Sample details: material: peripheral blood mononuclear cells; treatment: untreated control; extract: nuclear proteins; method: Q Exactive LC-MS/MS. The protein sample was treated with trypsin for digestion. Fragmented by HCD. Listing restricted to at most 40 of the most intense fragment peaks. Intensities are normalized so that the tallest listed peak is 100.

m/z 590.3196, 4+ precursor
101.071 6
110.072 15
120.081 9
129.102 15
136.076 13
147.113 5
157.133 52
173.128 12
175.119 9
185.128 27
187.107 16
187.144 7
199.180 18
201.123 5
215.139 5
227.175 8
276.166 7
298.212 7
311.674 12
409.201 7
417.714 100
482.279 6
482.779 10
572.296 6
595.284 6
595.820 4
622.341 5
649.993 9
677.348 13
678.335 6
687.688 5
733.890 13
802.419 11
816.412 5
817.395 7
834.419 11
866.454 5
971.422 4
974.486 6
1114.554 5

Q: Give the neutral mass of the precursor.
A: In daltons, 2357.249, from (m/z − 1.00728) × 4.

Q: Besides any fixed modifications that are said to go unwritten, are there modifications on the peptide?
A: No, none.

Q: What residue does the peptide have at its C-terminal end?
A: Residue: arginine (R).

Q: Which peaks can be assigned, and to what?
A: 175.119 y1 +R | 622.341 y4 +RQY | 311.674 y4++ | 834.419 y6 +PD | 417.714 y6++ | 595.820 y9++ +KLD | 677.348 y10++ +Y | 733.890 y11++ +L | 802.419 y12++ +H | 866.454 y13++ +Q | 974.486 y15++ +TD | 649.993 y15+++ | 687.688 y16+++ +L | 185.128 b2 +AL | 298.212 b3 +L | 816.412 y6-H2O | 817.395 y6-NH3 | 409.201 y6-NH3++ | 157.133 a2 | 187.144 int(LT-CO) | 199.180 int(LL-CO) | 215.139 int(LT) | 227.175 int(LL) | 101.071 immonium Q | 110.072 immonium H | 136.076 immonium Y

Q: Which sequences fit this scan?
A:
- ALLLTDQHLYKLDPDRQYR, probability 0.99

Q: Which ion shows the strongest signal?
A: m/z 417.714 = y6++; the last 6 residues (PDRQYR), charge 2+.

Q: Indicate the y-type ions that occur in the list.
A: y1, y4, y6, y9, y10, y11, y12, y13, y15 and y16.

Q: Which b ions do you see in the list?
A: b2 and b3.

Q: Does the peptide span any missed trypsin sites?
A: The chain stayed uncut after K11 and R16, which makes 2.